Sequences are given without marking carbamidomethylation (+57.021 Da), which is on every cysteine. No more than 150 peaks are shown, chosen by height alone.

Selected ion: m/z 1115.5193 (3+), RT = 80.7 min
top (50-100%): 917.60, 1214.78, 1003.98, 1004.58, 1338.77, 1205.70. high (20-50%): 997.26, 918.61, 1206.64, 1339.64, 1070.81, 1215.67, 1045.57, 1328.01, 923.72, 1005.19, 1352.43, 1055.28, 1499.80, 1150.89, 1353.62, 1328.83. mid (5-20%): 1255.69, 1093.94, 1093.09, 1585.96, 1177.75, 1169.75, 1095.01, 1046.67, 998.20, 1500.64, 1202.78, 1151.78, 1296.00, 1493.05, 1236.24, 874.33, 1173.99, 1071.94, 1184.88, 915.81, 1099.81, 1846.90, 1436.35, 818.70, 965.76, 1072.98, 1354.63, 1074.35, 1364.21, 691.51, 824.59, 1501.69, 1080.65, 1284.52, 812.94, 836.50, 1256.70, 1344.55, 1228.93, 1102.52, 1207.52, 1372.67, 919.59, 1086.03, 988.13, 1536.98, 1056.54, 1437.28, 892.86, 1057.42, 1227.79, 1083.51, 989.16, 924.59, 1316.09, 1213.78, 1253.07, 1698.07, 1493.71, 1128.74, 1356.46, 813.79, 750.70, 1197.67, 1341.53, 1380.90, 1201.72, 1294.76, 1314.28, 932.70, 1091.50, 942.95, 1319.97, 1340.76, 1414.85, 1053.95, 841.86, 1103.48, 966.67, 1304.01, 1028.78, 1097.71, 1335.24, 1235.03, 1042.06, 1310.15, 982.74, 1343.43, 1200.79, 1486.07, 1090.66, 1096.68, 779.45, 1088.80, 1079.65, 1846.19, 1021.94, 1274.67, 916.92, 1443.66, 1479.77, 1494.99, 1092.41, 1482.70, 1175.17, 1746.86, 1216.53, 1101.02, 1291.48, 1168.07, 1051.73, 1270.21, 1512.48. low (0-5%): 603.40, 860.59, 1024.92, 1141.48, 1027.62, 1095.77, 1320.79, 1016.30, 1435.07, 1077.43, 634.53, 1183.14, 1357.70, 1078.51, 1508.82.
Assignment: YPLEDHPEFPLPPDVVFFCQPEGCLSVR [0.90]
Chemical formula: C154H222N36O44S2; Theoretical neutral mass: 3343.5682 Da; Backbone bonds with an ion: 16 of 27; From protein: MAP kinase-activating death domain protein (Madd, Q80U28); Residues: 37-64; Taxon: Mus musculus
Peak annotations: 917.60 y8, 1214.78 b20^2, 1003.98 y17^2, 1338.77 b11, 1205.70 y10, 997.26 b17^2, 918.61 y8 isotope, 1206.64 y10 isotope, 1339.64 b11 isotope, 1070.81 b18^2, 1045.57 y9, 1328.01 b22^2, 923.72 b16^2, 1499.80 y12, 1150.89 b19^2, 1585.96 b27^2, 1046.67 y9 isotope, 1500.64 y12 isotope, 1296.00 y22^2, 1493.05 b25^2, 874.33 b15^2, 1436.35 b24^2, 1364.21 y23^2, 691.51 y6, 824.59 b14^2, 988.13 b17-18^2, 1698.07 y14, 1128.74 b9, 1746.86 b15, 1027.62 y9-18, 634.53 y5

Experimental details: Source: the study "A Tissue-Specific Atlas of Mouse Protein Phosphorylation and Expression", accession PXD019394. The sample was taken from Mus musculus. Experimental condition: run type: fraction series; material: brain; extract: whole proteome, in-gel tryptic digest; fraction: 3. Cleaved with trypsin. Peptides were fragmented with CID and the spectra were recorded on LTQ Orbitrap. Expect fragment mass errors of up to 0.5 m/z.